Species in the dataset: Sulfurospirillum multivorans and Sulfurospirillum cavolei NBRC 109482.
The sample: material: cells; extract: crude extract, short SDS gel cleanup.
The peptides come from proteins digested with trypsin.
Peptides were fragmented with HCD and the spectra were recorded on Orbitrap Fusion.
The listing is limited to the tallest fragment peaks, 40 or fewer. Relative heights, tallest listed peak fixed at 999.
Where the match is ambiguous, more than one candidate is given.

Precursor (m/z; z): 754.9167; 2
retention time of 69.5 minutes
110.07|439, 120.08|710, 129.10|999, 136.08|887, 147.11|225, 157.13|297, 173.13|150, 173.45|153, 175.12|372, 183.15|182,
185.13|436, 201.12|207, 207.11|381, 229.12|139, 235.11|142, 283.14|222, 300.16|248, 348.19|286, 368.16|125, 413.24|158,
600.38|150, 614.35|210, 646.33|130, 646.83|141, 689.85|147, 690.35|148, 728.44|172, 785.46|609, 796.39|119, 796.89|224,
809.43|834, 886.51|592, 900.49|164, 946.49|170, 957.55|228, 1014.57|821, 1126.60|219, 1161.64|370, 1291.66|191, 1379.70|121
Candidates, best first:
- AIYFGATGGAGALLAR - 99%
Elemental formula: C69H109N19O19
Precursor error: +2.7 ppm
Matched intensity: 48%
Cleavages seen: 9 of 15
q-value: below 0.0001
Observed mass: 1507.819 Da
Order not shown by the fragments: A1-I2, G9-A10, G11-A15
Matched peaks: y1 = 175.12, y6 = 600.38, y8 = 728.44, y9 = 785.46, y10 = 886.51, y11 = 957.55, y12 = 1014.57, y13 = 1161.64, b2 = 185.13, b3 = 348.19, a2 = 157.13, YFG internal = 368.16, imm F = 120.08, imm Y = 136.08